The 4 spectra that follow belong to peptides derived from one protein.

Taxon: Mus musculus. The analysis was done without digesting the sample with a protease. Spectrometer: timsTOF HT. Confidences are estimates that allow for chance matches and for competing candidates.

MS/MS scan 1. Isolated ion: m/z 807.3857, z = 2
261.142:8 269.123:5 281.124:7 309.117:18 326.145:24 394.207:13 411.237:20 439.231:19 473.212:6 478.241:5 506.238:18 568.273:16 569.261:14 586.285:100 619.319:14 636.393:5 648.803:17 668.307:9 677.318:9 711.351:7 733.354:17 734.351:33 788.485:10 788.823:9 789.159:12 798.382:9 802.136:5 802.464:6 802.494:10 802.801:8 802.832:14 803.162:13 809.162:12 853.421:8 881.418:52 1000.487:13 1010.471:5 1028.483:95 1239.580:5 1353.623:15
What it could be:
* (-17.03)-QTVGHLDFFPNGGIE (99%)
Peak annotations: 261.14 (y2); 269.12 (int PNG); 326.15 (int PNGG); 439.23 (int PNGGI); 478.24 (a5); 506.24 (b5); 568.27 (y6-H2O); 569.26 (y6-NH3); 586.29 (y6); 619.32 (b6); 648.80 (b12²⁺); 668.31 (b13-H2O²⁺); 677.32 (b13²⁺); 733.35 (y7); 734.35 (b7); 798.38 (p-H2O²⁺); 853.42 (a8); 881.42 (b8); 1000.49 (a9); 1010.47 (b9-H2O); 1028.48 (b9); 1239.58 (b11); 1353.62 (b13)

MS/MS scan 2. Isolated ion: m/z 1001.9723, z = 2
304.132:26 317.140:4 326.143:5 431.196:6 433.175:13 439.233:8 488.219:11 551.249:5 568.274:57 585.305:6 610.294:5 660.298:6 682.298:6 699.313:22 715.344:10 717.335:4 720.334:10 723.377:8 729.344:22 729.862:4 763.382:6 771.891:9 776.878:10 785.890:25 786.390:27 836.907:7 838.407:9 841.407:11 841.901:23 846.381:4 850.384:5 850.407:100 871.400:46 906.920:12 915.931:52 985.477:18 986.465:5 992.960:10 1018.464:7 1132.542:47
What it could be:
* SQTVGHLDFFPNGGIEMPG (99%)
Peak annotations: 304.13 (y3); 326.14 (int PNGG); 431.20 (int GIEM); 433.18 (y4); 439.23 (int PNGGI); 568.27 (int PNGGIE); 610.29 (b6); 660.30 (y7); 720.33 (b14-H2O²⁺); 723.38 (b7); 729.34 (b14²⁺); 776.88 (b15-H2O²⁺); 785.89 (b15²⁺); 786.39 (b15²⁺ isotope); 838.41 (b8); 841.41 (b16-H2O²⁺); 841.90 (b16-NH3²⁺); 850.41 (b16²⁺); 871.40 (y9); 906.92 (b17-H2O²⁺); 915.93 (b17²⁺); 985.48 (b9); 992.96 (p-H2O²⁺); 1018.46 (y10); 1132.54 (b10)

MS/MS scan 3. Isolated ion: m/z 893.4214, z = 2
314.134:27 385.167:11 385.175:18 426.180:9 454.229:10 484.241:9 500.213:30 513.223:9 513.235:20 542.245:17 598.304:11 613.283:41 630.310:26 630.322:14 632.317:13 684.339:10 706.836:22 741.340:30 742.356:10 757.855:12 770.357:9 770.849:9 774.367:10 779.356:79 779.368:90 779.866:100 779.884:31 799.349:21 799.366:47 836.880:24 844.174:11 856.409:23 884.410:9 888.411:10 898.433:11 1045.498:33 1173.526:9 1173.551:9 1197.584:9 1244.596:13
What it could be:
* LDPTDAQFVDAIHTDAG (99%)
Peak annotations: 314.13 (int DPT); 385.18 (int PTDA); 500.21 (y5); 513.24 (int PTDAQ); 542.25 (b5); 613.28 (b6); 684.34 (y7); 741.34 (b7); 770.36 (y15-H2O²⁺); 770.85 (y15-NH3²⁺); 779.37 (y15²⁺); 779.87 (y15²⁺ isotope); 799.37 (y8); 836.88 (y16²⁺); 884.41 (p-H2O²⁺); 888.41 (b8); 898.43 (y9); 1045.50 (y10); 1173.55 (b11); 1244.60 (y12)

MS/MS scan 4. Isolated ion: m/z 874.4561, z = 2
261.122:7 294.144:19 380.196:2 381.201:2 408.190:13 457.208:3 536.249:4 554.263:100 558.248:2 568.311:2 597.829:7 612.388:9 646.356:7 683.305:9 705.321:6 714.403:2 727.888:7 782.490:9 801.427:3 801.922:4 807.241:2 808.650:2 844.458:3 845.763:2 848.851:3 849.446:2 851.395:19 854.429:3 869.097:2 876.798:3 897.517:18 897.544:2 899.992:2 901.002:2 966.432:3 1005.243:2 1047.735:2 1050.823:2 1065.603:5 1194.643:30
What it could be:
* AIGRITGLDPAEPYFQ (99%)
Peak annotations: 261.12 (int PY); 294.14 (y2); 408.19 (int PYF); 457.21 (y3); 536.25 (y4-H2O); 554.26 (y4); 597.83 (b12²⁺); 612.39 (b6); 646.36 (b13²⁺); 683.31 (y5); 705.32 (int PAEPYF); 727.89 (b14²⁺); 782.49 (b8); 801.43 (b15²⁺); 801.92 (b15²⁺ isotope); 851.40 (y7); 897.52 (b9); 1065.60 (b11); 1194.64 (b12)

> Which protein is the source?
Pancreatic triacylglycerol lipase (Pnlip, Q6P8U6).

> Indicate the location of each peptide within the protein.
AIGRITGLDPAEPYFQ (185-200), LDPTDAQFVDAIHTDAG (208-224), SQTVGHLDFFPNGGIEMPG (235-253), QTVGHLDFFPNGGIE (236-250).

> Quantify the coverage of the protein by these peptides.
Covered: 52 of 465 residues = 11%.